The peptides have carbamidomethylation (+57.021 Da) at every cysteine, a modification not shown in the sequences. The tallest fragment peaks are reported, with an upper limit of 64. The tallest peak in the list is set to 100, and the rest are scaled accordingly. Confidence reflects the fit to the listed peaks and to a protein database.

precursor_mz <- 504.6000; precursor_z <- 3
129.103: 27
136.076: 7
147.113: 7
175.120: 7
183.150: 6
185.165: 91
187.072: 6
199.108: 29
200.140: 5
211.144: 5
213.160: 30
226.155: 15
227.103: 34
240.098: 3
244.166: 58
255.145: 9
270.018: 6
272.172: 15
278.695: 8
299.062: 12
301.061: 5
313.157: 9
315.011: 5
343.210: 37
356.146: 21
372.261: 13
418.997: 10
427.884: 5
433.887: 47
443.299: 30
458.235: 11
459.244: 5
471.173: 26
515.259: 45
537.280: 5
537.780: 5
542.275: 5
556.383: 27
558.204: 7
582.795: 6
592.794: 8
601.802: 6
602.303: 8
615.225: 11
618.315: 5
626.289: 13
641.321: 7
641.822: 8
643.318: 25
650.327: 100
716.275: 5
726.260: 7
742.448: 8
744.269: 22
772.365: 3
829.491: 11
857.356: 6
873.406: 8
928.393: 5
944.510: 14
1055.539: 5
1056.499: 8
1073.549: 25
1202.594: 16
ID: VLPEEDSGELAKPK - 90%
Molecular formula: C66H110N16O24
Matched intensity: 69%
Protein's organism: Homo sapiens
Order taken from the database: V1-L2, D6-S7, G8-E9
Ion assignments: 147.113 y1, 244.166 y2, 372.261 y3, 443.299 y4, 556.383 y5, 278.695 y5^2+, 742.448 y7, 944.510 y9, 1073.549 y10, 537.280 y10^2+, 1202.594 y11, 601.802 y11^2+, 650.327 y12^2+, 433.887 y12^3+, 213.160 b2, 129.103 y1-18, 226.155 y2-18, 1055.539 y10-18, 592.794 y11-18^2+, 641.321 y12-18^2+, 185.165 a2, 183.150 LP-28 internal, 187.072 GE internal, 199.108 PE-28 internal, 200.140 AK internal, 211.144 LP internal, 227.103 PE internal, 356.146 PEE internal, 471.173 PEED internal, 558.204 PEEDS internal, 615.225 PEEDSG internal, 537.780 y10^2+ M+1, 602.303 y11^2+ M+1, 641.822 y12-18^2+ M+1

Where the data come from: The sample was taken from Homo sapiens. Tandem mass spectra were obtained by HCD.